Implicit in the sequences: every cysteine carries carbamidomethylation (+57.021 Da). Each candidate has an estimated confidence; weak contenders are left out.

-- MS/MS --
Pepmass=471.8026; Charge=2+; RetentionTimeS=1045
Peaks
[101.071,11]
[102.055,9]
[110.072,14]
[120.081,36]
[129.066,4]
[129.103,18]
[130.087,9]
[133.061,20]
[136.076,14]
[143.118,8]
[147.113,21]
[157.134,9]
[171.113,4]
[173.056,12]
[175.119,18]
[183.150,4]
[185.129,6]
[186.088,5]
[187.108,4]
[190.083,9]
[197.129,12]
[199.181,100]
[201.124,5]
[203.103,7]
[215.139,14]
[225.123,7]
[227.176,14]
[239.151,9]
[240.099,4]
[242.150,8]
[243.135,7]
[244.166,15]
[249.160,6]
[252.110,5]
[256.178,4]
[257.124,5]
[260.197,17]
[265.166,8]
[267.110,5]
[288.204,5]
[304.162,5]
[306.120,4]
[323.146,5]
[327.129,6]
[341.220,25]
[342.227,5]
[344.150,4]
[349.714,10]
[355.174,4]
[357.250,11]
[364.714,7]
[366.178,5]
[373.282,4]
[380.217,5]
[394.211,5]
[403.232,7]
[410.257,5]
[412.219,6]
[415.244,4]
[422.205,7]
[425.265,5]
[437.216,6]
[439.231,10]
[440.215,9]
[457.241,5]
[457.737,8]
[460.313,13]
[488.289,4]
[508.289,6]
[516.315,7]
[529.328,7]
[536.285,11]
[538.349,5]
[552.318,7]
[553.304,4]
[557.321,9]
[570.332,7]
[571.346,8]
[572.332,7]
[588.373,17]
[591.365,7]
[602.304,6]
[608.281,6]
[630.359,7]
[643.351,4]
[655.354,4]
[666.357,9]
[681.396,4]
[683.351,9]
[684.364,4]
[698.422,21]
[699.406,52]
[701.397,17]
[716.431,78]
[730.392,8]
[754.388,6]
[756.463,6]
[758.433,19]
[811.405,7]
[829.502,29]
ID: LIQQSILK
Match confidence: almost certain
Modified residues: none
Elemental formula: C43H79N11O12
Matched intensity: 38%
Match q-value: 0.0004
From protein: Anaerobic ribonucleoside-triphosphate reductase (VC_A0511, Q9KM77)
Protein positions: 305-312
Taxon: Vibrio cholerae
Observed mass: 941.591 Da
Peak labels: 101.071 (Imm-Q), 129.103 (y1-H2O), 130.087 (y1-NH3), 147.113 (y1), 199.181 (a2), 227.176 (b2), 260.197 (y2), 349.714 (y6-H2O++), 373.282 (y3), 457.241 (internal IQQS), 460.313 (y4), 552.318 (b5-H2O), 553.304 (b5-NH3), 571.346 (y5-NH3), 588.373 (y5), 698.422 (y6-H2O), 699.406 (y6-NH3), 716.431 (y6)
Probably mixed in: VRPGFEGGQMPLK [z=3] - 256.178 (b2), 357.250 (y3), 488.289 (y4), 557.321 (b5), 730.392 (y7)

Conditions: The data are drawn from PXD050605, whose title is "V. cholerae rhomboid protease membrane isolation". The sample comes from Vibrio cholerae O1 biovar El Tor str. N16961. Enzyme: trypsin. Acquisition instrument: Orbitrap Fusion Lumos.